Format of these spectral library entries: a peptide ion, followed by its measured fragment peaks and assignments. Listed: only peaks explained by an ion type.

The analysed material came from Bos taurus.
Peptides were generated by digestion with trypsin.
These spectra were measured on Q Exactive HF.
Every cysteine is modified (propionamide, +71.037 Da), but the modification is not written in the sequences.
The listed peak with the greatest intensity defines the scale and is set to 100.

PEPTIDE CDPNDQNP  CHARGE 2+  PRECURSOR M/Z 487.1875
70.066 <44.36> [imm(P)], 84.045 <12.68> [imm(Q-NH3)], 87.055 <18.44> [imm(N)]
88.040 <3.82> [imm(D)], 101.071 <6.67> [imm(Q)], 116.071 <100.00> [y1]
147.059 <5.32> [a1], 212.103 <13.18> [y2-H2O], 213.087 <6.57> [y2-NH3]
230.113 <8.97> [y2], 290.081 <16.32> [b2], 327.130 <18.04> [internal DPN]
455.186 <10.83> [y4-H2O], 501.174 <3.97> [b4], 569.230 <4.35> [y5-H2O]
570.215 <7.09> [y5-NH3], 616.200 <6.88> [b5], 744.258 <3.79> [b6]
858.305 <3.41> [b7]
Probability: 98%

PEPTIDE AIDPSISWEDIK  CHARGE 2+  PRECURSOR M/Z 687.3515
129.102 <4.66> [y1-H2O], 130.086 <2.85> [y1-NH3], 147.113 <10.51> [y1]
157.099 <4.48> [internal PS-CO], 157.134 <100.00> [a2], 167.082 <3.69> [internal PS-H2O]
173.128 <3.22> [internal SI-CO], 185.092 <17.64> [internal PS], 185.129 <46.17> [b2]
201.124 <2.81> [internal SI], 213.087 <6.43> [internal DP], 229.118 <7.87> [internal ID]
242.186 <1.20> [y2-H2O], 260.197 <19.45> [y2], 274.119 <3.35> [internal SW]
280.166 <5.04> [internal PSI-H2O], 282.109 <13.09> [internal DPS-H2O], 282.144 <1.37> [b3-H2O]
298.176 <2.91> [internal PSI], 300.119 <9.63> [internal DPS], 300.156 <24.07> [b3]
326.172 <3.44> [internal IDP], 375.223 <6.52> [y3], 385.208 <4.34> [internal PSIS]
413.202 <1.69> [internal IDPS], 431.156 <2.78> [internal WED], 466.229 <2.15> [b5-H2O]
480.245 <2.91> [y8-H2O^2], 484.239 <1.49> [b5], 504.267 <6.74> [y4]
518.188 <6.05> [internal SWED], 528.767 <1.18> [y9-H2O^2], 537.777 <32.89> [y9^2]
579.316 <1.75> [b6-H2O], 586.281 <1.45> [y10-H2O^2], 595.291 <2.58> [y10^2]
690.346 <10.94> [y5], 759.375 <1.08> [y6-H2O], 760.353 <1.63> [y6-NH3]
777.378 <45.00> [y6], 890.460 <16.69> [y7], 959.484 <2.07> [y8-H2O]
977.492 <20.30> [y8], 1056.539 <2.68> [y9-H2O], 1074.547 <46.97> [y9]
1171.566 <1.91> [y10-H2O], 1172.547 <1.14> [y10-NH3], 1189.573 <20.26> [y10]
Probability: 99%

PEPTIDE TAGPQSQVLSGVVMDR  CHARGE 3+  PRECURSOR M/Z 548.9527
145.097 <19.67> [a2], 173.092 <9.30> [b2], 175.119 <52.10> [y1]
212.102 <9.08> [b3-H2O], 226.118 <14.65> [internal AGP], 244.130 <9.12> [internal SGV]
283.141 <10.58> [internal GPQ], 290.144 <9.54> [y2], 343.198 <7.48> [internal SGVV]
421.187 <34.40> [y3], 455.220 <8.84> [b5], 520.254 <63.13> [y4]
619.314 <11.61> [y5], 652.301 <10.29> [b7-H2O], 653.289 <10.87> [b7-NH3]
670.310 <23.06> [b7], 676.343 <45.19> [y6], 751.371 <15.72> [b8-H2O]
763.373 <100.00> [y7], 769.376 <24.38> [b8], 876.463 <32.67> [y8]
Probability: 99%